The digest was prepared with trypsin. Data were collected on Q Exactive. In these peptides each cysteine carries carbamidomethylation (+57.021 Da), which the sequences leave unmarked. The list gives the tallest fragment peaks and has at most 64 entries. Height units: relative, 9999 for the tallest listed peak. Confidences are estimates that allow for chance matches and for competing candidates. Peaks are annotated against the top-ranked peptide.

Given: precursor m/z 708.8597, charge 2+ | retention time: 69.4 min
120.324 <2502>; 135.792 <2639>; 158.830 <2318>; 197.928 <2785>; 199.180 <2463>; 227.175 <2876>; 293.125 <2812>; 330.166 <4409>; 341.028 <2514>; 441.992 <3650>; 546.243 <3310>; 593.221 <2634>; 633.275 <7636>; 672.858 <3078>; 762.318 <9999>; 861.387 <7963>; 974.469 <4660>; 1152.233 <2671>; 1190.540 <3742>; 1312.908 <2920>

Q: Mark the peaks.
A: y4+ (546.24), y5+ (633.28), y6+ (762.32), y7+ (861.39), y8+ (974.47), y10+ (1190.54), b2+ (227.18), a2+ (199.18), LSE internal (330.17)

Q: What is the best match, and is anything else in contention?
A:
1. LLSELVESPNCR (prob. 0.99)

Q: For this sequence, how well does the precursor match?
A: From the calculated m/z, 708.8612, an error of -2.1 ppm follows.

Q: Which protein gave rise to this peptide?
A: NACHT domain-containing protein (A0A671WAR5), residues 1301 to 1312 (not unique: other genes encoding it, 11).